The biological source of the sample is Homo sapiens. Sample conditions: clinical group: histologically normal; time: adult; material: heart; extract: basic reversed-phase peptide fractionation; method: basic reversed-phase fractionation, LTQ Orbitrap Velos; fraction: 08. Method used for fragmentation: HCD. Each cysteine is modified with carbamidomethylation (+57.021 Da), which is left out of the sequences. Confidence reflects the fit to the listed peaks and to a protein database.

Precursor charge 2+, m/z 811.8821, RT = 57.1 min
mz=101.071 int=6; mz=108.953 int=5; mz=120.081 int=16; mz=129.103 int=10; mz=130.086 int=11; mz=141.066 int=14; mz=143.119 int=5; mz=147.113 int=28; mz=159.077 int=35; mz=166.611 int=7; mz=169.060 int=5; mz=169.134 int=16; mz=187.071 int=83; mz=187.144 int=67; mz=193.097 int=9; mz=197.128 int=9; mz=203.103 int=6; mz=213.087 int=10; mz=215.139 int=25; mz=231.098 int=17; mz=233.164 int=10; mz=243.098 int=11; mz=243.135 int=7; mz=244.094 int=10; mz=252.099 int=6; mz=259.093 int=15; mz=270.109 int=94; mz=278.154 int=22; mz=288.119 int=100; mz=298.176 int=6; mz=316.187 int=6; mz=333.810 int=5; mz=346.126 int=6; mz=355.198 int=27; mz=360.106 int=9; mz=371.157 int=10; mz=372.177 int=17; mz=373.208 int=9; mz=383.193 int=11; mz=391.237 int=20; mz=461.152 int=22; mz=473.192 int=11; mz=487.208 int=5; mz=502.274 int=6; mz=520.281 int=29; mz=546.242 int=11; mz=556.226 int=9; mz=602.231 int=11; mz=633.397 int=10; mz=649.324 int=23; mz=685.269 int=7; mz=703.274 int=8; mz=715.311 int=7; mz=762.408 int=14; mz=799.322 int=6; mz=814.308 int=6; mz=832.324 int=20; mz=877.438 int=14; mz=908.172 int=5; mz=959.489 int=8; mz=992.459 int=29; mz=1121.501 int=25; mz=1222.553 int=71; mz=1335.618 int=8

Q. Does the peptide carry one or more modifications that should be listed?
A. No, none to report.

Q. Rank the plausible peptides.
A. GETITEDDIEELMK
Reliability: firm, 99%

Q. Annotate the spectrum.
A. b3 = 288.119, b3-H2O = 270.109, b2 = 187.071, y10 = 1222.553, int(TI-CO) = 187.144, a2 = 159.077, y8 = 992.459, y4 = 520.281, y1 = 147.113, int(TI) = 215.139, y9 = 1121.501, y5 = 649.324, y2 = 278.154, int(TEDD) = 461.152, y3 = 391.237, int(ET) = 231.098, int(IEE) = 372.177, int(EE) = 259.093, y6 = 762.408, y7 = 877.438, b4-H2O = 383.193, y1-NH3 = 130.086, y1-H2O = 129.103, int(ET-H2O) = 213.087, int(TI-H2O) = 197.128, int(EDD) = 360.106, int(IE) = 243.135, int(TED) = 346.126, int(ET-CO) = 203.103, int(TIT) = 316.187, y4-H2O = 502.274, int(TIT-H2O) = 298.176, b2-H2O = 169.060